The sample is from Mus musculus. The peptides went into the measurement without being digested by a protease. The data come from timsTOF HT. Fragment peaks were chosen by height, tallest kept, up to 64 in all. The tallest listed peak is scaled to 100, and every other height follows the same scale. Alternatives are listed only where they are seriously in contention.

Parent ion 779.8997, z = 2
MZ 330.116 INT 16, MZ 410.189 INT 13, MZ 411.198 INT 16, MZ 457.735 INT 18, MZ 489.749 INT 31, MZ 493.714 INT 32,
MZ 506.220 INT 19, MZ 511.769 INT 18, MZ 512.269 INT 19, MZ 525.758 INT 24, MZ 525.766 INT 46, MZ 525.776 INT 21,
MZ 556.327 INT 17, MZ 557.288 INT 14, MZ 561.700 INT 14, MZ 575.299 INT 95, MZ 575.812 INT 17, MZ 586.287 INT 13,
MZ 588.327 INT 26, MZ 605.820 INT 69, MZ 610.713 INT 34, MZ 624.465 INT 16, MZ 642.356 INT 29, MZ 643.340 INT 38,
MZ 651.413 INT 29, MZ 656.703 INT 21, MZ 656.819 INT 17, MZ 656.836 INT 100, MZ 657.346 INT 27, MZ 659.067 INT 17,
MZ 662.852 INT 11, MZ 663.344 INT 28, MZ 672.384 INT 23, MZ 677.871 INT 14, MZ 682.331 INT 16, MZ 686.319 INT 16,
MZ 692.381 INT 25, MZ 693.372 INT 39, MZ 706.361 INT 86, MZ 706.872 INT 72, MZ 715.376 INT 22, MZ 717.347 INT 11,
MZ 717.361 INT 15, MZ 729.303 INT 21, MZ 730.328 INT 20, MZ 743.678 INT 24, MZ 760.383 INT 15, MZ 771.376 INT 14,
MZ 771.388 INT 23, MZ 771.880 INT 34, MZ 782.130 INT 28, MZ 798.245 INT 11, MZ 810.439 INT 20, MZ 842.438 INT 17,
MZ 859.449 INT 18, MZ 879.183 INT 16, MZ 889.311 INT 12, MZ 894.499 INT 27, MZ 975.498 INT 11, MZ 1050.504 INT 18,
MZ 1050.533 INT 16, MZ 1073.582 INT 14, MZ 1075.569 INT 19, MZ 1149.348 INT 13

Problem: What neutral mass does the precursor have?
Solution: 1557.785 Da [(m/z − 1.00728) × 2].

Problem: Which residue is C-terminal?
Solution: Glutamate, i.e. E.

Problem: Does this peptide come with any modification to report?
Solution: No modifications to list.

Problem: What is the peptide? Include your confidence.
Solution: SFNHVTRAHVYVE
P(correct): 0.99

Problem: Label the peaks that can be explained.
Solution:
410.189  y3
525.766  b9^2
575.299  b10^2
605.820  y10^2
656.836  b11^2
662.852  y11^2
686.319  b6
706.361  b12^2
717.361  y6
771.376  precursor-17^2
842.438  b7
1050.533  b9
1073.582  y9

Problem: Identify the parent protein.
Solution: Uricase (Uox, P25688), residues 101 to 113.